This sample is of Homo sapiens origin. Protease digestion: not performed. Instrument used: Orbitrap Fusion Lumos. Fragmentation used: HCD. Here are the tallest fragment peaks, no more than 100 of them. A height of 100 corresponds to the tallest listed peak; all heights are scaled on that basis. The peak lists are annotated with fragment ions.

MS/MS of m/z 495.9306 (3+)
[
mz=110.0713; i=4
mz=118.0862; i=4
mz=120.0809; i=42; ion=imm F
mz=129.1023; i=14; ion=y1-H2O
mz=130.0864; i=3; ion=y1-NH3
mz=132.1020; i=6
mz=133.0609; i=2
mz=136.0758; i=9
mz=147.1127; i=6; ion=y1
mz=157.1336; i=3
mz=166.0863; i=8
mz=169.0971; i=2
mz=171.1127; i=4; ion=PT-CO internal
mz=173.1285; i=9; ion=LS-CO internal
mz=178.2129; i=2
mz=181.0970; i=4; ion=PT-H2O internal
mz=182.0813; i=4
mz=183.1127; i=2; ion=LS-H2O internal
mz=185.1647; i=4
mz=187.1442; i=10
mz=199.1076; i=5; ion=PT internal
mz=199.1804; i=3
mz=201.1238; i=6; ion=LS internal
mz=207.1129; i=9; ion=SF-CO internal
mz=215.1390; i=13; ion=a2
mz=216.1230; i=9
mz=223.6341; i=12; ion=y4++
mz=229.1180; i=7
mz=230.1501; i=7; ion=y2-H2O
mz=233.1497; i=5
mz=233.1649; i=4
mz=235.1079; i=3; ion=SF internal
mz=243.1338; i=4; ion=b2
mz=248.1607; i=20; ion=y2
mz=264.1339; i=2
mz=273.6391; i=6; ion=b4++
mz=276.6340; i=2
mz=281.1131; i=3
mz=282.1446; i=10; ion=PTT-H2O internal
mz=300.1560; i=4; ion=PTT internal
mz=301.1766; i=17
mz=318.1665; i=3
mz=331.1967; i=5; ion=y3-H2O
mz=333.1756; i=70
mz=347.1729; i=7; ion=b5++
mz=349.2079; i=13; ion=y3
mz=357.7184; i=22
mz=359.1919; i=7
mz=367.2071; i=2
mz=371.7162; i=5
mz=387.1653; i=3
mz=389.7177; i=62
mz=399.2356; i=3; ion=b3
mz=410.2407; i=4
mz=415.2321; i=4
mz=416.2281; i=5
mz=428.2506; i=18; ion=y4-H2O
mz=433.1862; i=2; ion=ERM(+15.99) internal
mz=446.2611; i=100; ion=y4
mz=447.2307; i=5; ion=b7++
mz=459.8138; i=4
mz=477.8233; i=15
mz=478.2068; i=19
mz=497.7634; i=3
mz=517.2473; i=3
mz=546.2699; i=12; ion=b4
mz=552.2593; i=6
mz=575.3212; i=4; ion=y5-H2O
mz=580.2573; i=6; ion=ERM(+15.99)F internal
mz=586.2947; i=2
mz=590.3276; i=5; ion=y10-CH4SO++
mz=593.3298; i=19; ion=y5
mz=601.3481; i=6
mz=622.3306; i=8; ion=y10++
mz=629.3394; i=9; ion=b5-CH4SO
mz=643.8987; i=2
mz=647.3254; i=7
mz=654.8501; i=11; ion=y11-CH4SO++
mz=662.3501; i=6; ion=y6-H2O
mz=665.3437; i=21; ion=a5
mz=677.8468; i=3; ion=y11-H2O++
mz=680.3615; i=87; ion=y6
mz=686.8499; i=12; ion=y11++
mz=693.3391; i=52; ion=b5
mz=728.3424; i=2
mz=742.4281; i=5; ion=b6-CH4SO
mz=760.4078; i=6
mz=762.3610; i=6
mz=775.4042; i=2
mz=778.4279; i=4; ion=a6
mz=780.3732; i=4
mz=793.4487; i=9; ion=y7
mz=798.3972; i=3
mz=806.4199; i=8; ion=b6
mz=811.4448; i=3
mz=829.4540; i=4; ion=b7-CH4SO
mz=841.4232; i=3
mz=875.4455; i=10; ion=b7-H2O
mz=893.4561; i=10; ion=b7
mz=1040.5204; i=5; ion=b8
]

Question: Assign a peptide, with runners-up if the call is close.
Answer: LERM(+15.99)FLSFPTTK
Posterior probability: 99%

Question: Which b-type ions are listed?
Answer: b2, b3, b4, b5, b6, b7 and b8.